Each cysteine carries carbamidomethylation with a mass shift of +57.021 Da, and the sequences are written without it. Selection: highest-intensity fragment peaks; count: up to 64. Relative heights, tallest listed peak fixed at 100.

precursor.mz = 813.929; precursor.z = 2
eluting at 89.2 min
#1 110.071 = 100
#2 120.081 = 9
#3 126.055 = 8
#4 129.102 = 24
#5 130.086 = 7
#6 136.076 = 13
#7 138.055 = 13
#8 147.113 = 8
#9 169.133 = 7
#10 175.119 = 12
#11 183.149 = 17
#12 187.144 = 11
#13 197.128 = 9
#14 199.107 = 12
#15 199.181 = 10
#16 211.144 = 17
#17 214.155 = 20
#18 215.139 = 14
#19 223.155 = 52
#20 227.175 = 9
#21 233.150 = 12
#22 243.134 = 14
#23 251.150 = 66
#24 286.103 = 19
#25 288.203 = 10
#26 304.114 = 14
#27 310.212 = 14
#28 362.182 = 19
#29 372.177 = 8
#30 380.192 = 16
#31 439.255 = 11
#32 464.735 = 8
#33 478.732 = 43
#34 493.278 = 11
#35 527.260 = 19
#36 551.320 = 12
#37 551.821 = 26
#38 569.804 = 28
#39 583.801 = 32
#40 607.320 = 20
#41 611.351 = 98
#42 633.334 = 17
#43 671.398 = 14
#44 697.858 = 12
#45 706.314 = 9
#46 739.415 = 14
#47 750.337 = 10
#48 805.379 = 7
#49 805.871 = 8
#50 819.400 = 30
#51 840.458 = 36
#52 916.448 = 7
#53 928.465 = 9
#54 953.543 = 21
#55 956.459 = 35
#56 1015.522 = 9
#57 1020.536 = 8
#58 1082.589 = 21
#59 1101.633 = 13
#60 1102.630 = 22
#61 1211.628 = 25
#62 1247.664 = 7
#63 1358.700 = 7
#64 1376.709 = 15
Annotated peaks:
mz,ion
110.07,imm. H
183.15,internal PI-CO
211.14,internal PI
215.14,y2-H2O
223.16,a2
233.15,y2
243.13,internal LE
251.15,b2
310.21,internal PIV
362.18,b3-H2O
380.19,b3
439.26,internal PIVE
478.73,b8 2+
493.28,b4
527.26,b9 2+
583.80,b10 2+
607.32,b5
633.33,b11 2+
671.40,y6
697.86,b12 2+
819.40,b7
928.47,a8
956.46,b8
1020.54,y9
1247.66,y11
1358.70,y12-H2O
1376.71,y12
Best candidate: HLEINPDHPIVETL [0.99]
PTMs: none | Explained intensity: 51% | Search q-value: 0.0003 | Peptide ends: one end was not made by the enzyme

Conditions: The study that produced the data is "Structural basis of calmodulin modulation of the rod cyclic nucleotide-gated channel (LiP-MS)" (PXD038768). This sample is of Bos taurus origin. Recorded for this sample: material: rod outer segment membranes. The enzyme used for digestion was trypsin. Acquired on Orbitrap Exploris 480 with HCD.